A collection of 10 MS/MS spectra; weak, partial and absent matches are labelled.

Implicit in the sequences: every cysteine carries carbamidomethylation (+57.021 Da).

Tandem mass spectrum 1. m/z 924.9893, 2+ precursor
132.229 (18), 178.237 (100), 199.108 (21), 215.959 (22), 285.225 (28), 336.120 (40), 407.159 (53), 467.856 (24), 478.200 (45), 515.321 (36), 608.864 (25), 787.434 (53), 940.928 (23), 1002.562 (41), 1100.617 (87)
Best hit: [Carbamyl]-YEAAGTLVTLSNAPASIK
ID confidence: 0.40
Marked peaks: 336.120: b2 | 407.159: b3 | 478.200: b4 | 515.321: y5 | 787.434: y8

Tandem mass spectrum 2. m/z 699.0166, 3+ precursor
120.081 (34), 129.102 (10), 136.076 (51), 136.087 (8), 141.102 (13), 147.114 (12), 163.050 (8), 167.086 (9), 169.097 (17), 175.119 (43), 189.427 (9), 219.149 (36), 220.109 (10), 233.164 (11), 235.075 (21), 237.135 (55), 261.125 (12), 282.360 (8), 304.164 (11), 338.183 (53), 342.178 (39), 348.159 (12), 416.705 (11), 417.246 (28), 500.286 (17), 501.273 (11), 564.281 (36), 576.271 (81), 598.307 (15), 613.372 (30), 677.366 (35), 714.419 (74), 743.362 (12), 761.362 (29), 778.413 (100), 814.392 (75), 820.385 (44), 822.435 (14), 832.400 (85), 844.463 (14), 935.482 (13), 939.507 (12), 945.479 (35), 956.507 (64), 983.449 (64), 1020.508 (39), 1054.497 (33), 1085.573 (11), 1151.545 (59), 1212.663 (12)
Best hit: VHTPYYALENQTIM[Oxidation]LER as its M+1 isotope
ID confidence: 0.50
Close rivals: VHTPYYALENQTLM[Oxidation]LER as its M+1 isotope, probability 0.50
I/L variants: identical fragment masses.
Marked peaks (first sequence): 136.076: imm. Y | 175.119: y1 | 237.135: b2 | 261.125: int PY | 304.164: y2 | 338.183: b3 | 416.705: b7(2+) | 417.246: y3 | 500.286: y4-CH4SO | 564.281: y4 | 613.372: y5-CH4SO | 677.366: y5 | 714.419: y6-CH4SO | 761.362: b6 | 778.413: y6 | 814.392: b7-H2O | 832.400: b7 | 945.479: b8 | 1020.508: y8

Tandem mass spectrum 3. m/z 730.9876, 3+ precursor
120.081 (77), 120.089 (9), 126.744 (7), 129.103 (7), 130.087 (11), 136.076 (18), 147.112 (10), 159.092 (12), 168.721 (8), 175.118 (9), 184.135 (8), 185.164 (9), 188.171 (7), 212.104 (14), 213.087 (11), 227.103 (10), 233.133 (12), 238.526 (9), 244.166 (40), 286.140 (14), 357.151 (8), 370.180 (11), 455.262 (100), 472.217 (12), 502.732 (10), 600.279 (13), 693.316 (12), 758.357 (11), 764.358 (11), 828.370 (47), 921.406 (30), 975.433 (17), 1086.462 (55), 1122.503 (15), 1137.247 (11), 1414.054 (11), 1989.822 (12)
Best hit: YDHALGTYM[Oxidation]FFEEDPNPK as its M+1 isotope
ID confidence: 0.99
Elemental formula: C100H136N22O32S | Share of listed intensity explained: 61%
Marked peaks: 120.081: imm. F | 129.103: y1-H2O | 130.087: y1-NH3 | 136.076: imm. Y | 147.112: y1 | 212.104: int PN | 213.087: int DP | 244.166: y2 | 455.262: y4 | 600.279: b5 | 758.357: b7 | 828.370: y7 | 921.406: b8 | 975.433: y8 | 1122.503: y9

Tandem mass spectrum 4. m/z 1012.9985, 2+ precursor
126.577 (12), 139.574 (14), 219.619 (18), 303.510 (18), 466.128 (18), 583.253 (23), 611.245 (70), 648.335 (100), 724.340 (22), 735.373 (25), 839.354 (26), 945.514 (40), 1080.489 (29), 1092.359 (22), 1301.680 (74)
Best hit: SEEQHIN[Deamidated]LQPLSPEQFK
ID confidence: 0.90
Elemental formula: C89H137N23O31 | Share of listed intensity explained: 80%
Marked peaks: 583.253: a5 | 611.245: b5 | 648.335: y5 | 724.340: b6 | 735.373: y6 | 839.354: b7 | 945.514: y8 | 1080.489: b9 | 1301.680: y11

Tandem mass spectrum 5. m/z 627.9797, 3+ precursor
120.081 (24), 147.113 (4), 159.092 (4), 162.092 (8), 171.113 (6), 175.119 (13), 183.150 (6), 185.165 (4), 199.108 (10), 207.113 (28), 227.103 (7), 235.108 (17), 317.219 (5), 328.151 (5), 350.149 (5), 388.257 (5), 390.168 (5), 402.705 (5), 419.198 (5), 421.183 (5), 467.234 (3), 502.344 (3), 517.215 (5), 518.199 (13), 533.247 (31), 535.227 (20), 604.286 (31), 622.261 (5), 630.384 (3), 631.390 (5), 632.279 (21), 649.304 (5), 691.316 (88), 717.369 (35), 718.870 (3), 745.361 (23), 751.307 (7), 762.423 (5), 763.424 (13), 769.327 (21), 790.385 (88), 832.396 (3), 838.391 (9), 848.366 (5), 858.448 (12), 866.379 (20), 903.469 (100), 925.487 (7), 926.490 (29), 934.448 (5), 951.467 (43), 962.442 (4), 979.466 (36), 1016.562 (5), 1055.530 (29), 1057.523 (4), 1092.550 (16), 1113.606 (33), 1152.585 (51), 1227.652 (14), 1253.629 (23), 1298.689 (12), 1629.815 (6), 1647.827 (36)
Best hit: FSPN[Deamidated]HANPIIVSAGWDR
ID confidence: 0.65
Close rivals: FSPNHAN[Deamidated]PIIVSAGWDR, probability 0.10
These differ only in where the modification sits.
Marked peaks (first sequence): 120.081: imm. F | 159.092: imm. W | 175.119: y1 | 207.113: a2 | 235.108: b2 | 350.149: int PN[Deamidated]H | 421.183: int PN[Deamidated]HA | 533.247: y4 | 535.227: int PN[Deamidated]HAN | 604.286: y5 | 632.279: int PN[Deamidated]HANP | 691.316: y6 | 769.327: b7 | 790.385: y7 | 838.391: a8 | 848.366: b8-H2O | 866.379: b8 | 903.469: y8 | 951.467: a9 | 962.442: b9-NH3 | 979.466: b9 | 1016.562: y9 | 1092.550: b10 | 1113.606: y10 | 1227.652: y11 | 1298.689: y12 | 1629.815: y15-H2O | 1647.827: y15

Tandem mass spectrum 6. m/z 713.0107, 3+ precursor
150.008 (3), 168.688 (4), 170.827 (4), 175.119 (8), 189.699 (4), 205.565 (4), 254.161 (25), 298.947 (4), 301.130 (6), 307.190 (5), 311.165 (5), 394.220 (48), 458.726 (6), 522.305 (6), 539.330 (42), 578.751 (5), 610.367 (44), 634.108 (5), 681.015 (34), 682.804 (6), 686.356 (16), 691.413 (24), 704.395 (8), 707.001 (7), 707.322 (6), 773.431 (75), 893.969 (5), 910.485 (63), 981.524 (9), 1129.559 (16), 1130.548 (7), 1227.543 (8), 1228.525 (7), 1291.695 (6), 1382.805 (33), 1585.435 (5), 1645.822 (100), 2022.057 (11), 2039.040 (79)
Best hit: RPAS[Phospho]PPCPAAAAHYAPPAVR
ID confidence: 0.90
Elemental formula: C91H142N29O27PS | Share of listed intensity explained: 65%
Marked peaks: 175.119: y1 | 254.161: b2 | 301.130: int HY | 307.190: b3-H2O | 394.220: b4-H3PO4 | 458.726: b9-H3PO4(2+) | 522.305: y5-NH3 | 539.330: y5 | 578.751: b11(2+) | 610.367: y6 | 682.804: b13(2+) | 707.001: precursor-H2O(3+) | 773.431: y7 | 910.485: y8 | 981.524: y9 | 1129.559: b12-H3PO4 | 1227.543: b12 | 1291.695: y13 | 1645.822: y16

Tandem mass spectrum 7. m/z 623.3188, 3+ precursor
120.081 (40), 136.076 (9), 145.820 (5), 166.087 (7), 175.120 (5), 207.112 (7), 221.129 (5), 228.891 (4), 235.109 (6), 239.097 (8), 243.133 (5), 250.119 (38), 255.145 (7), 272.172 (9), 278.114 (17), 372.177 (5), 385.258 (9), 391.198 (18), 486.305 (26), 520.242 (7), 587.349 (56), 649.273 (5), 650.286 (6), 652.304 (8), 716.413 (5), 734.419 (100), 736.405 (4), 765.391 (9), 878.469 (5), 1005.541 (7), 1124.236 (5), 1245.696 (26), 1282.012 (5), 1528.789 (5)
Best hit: NYLEELTN[Deamidated]GVFTTLPR
ID confidence: 0.90
Elemental formula: C84H130N20O28 | Share of listed intensity explained: 76%
Marked peaks: 120.081: imm. F | 136.076: imm. Y | 175.120: y1 | 243.133: int LE | 250.119: a2 | 255.145: y2-NH3 | 272.172: y2 | 278.114: b2 | 372.177: int LEE | 385.258: y3 | 391.198: b3 | 486.305: y4 | 520.242: b4 | 587.349: y5 | 649.273: b5 | 716.413: y6-H2O | 734.419: y6 | 1005.541: y9

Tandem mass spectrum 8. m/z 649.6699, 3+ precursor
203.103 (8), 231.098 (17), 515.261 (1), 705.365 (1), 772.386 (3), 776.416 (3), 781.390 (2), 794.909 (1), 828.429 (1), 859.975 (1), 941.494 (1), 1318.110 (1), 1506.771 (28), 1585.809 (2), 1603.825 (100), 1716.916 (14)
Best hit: TEIPPALAALGDGMITAGAR and a sodium ion in place of a proton (+21.982 Da), position not fixed by the fragments
ID confidence: 0.40
Marked peaks: 203.103: a2 | 231.098: b2 | 705.365: y15(2+) | 776.416: y8 | 1506.771: y16 | 1585.809: y17-H2O | 1603.825: y17 | 1716.916: y18

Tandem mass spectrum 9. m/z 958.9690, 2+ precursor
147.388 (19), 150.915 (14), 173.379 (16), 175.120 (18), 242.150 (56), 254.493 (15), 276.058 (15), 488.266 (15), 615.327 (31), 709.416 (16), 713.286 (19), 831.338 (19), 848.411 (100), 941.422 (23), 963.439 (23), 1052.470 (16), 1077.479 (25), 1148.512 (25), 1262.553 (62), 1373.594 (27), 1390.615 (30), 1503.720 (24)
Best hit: LQTAIQNANN[Deamidated]GSSEEIAR
ID confidence: 0.99
Elemental formula: C77H129N25O32 | Share of listed intensity explained: 64%
Marked peaks: 175.120: y1 | 242.150: b2 | 848.411: y8 | 963.439: y9 | 1077.479: y10 | 1148.512: y11 | 1262.553: y12 | 1373.594: y13-NH3 | 1390.615: y13 | 1503.720: y14

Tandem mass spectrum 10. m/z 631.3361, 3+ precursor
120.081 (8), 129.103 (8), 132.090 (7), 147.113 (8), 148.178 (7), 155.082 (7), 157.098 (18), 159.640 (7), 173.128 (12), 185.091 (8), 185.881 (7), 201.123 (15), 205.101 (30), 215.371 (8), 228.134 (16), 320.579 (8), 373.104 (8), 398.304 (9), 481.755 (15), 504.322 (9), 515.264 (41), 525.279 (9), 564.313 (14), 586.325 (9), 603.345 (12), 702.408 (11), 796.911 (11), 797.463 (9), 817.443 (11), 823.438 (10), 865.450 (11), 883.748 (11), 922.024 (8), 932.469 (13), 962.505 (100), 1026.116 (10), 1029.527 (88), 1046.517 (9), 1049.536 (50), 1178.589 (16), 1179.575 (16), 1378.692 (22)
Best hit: GGIATLSIESPPDHIQQK as its M+1 isotope
ID confidence: 0.90
Elemental formula: C82H135N23O28 | Share of listed intensity explained: 38%
Marked peaks: 129.103: y1-H2O | 147.113: y1 | 228.134: b3 | 481.755: y8(2+) | 796.911: y14(2+) | 823.438: y15-H2O(2+) | 865.450: y7 | 962.505: y8 | 1049.536: y9 | 1178.589: y10 | 1378.692: y12

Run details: The study's record names Spodoptera frugiperda and Trichoplusia ni. Digestion was done with trypsin. Fragment m/z values are singly charged equivalents where a charge could be assigned, and as recorded otherwise.